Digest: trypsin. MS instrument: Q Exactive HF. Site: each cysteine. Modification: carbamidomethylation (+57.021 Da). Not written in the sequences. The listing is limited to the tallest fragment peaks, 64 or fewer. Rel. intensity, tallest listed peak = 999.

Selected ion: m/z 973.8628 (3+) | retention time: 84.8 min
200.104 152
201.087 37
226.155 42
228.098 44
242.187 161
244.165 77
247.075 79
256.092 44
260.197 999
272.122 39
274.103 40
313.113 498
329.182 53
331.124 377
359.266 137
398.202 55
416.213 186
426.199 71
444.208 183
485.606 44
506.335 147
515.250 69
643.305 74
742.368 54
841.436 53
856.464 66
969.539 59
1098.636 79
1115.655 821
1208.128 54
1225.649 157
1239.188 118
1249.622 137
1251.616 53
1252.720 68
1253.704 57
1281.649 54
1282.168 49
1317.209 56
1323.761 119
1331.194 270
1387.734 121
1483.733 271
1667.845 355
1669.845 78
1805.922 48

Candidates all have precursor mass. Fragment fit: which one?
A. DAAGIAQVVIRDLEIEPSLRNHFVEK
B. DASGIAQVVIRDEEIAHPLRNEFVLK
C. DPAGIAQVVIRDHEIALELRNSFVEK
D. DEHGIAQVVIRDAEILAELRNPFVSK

Answer: B

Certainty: 0.99
Marked peaks: 200.104 internal-AQ; 242.187 y2-H2O+; 256.092 b3-H2O+; 260.197 y2+; 274.103 b3+; 313.113 b4-H2O+; 329.182 internal-ASGI; 331.124 b4+; 359.266 y3+; 416.213 a5+; 426.199 b5-H2O+; 444.208 b5+; 506.335 y4+; 515.250 b6+; 643.305 b7+; 742.368 b8+; 841.436 b9+; 1098.636 y9-NH3+; 1115.655 y9+; 1225.649 b12+; 1252.720 y10+; 1323.761 y11+; 1483.733 b14+; 1667.845 b16+